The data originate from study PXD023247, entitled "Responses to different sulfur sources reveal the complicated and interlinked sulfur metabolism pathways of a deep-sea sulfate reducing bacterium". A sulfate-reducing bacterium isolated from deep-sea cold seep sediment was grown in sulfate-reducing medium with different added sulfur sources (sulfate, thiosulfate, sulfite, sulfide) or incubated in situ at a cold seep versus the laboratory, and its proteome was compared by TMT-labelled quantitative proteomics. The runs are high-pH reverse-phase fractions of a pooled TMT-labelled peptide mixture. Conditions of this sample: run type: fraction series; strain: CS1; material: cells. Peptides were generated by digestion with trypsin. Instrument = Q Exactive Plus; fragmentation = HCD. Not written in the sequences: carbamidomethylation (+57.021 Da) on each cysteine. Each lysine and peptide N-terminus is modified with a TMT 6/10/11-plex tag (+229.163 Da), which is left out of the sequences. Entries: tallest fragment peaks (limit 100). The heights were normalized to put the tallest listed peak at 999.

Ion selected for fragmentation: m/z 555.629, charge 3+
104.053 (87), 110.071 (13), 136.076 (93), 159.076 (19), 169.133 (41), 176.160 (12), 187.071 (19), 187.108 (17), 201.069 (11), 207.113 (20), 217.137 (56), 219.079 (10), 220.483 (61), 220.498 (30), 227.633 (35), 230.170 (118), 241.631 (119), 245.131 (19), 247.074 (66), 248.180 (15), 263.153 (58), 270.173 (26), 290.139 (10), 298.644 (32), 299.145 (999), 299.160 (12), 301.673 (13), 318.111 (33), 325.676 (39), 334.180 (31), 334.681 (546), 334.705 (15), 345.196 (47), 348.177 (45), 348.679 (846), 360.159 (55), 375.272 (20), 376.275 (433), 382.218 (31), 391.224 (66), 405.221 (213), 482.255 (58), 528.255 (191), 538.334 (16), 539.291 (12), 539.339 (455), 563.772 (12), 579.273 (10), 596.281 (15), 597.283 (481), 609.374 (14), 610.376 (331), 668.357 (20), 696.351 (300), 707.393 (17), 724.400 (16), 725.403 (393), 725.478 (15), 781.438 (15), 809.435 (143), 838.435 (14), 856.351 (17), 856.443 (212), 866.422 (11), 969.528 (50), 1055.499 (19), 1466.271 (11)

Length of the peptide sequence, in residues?
Number of residues: 10.

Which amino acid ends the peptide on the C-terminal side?
K, that is, lysine.

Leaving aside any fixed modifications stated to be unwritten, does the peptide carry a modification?
No modification to report.

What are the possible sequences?
DHDVLMDAYK (99%)

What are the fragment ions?
y1 +K 376.275; y2 +Y 539.339; y2^2 270.173; y3 +A 610.376; y4 +D 725.403; y5 +M 856.443; y6 +L 969.528; b1 +D 345.196; b2 +H 482.255; b2^2 241.631; b3 +D 597.283; b3^2 299.145; b4 +V 696.351; b4^2 348.679; b5 +L 809.435; b5^2 405.221; b7 +MD 1055.499; b7^2 528.255; b8^2 +A 563.772; y4-H2O 707.393; y5-H2O 838.435; b3-H2O 579.273; b3-H2O^2 290.139; a4 668.357; a5 781.438; int(DA-CO) 159.076; int(DA) 187.071; int(LM-CO) 217.137; int(MD-CO) 219.079; int(LM) 245.131; int(MD) 247.074; int(MDA) 318.111; int(LMD) 360.159; M immonium 104.053; H immonium 110.071; Y immonium 136.076; cleaved tag 230.170